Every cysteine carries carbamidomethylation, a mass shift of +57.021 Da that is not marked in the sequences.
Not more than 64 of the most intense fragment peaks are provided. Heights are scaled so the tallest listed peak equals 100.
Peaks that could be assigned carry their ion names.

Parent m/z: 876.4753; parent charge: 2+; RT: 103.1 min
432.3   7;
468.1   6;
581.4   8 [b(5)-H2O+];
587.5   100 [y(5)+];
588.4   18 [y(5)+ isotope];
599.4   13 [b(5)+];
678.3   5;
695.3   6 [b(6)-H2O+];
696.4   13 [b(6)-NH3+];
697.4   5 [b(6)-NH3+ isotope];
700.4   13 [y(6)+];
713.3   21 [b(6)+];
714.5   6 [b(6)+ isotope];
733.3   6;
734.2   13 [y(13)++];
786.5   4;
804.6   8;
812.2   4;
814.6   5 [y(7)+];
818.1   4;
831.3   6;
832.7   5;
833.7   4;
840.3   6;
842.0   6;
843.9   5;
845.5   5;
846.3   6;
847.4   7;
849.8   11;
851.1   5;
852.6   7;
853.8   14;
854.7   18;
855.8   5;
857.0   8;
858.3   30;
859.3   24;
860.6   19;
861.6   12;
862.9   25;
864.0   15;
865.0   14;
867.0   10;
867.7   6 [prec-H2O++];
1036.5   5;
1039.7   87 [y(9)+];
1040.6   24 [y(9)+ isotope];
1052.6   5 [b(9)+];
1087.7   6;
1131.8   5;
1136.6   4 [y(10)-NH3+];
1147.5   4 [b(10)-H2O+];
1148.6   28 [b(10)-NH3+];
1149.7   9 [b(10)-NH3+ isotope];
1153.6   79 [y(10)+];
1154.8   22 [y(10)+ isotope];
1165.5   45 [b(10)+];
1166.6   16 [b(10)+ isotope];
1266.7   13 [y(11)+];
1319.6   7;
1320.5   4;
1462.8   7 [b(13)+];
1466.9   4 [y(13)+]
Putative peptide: VWSLINPQNLPSIDR
ID confidence: 0.99
Mods: none
Elemental formula: C79H126N22O23
Calculated monoisotopic mass: 1750.9366 Da
Precursor mass error: -0.3 ppm
Explained intensity: 63%
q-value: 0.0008
Protein: Actin cytoskeleton-regulatory complex protein END3 (END3, P39013)
Species: Saccharomyces cerevisiae
Order not shown by the fragments: V1-W2, S3-L4, P7-Q8, P11-I13, D14-R15

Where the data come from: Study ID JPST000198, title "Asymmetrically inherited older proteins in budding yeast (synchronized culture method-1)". Species of origin: Saccharomyces cerevisiae. The sample: material: daughter cells; treatment: alpha-factor synchronization; time: one cell cycle after G1 release; fraction: fraction 11. Proteolysis was carried out with trypsin. Instrument | LTQ Orbitrap. The fragment scans are low resolution (about ±0.5 m/z).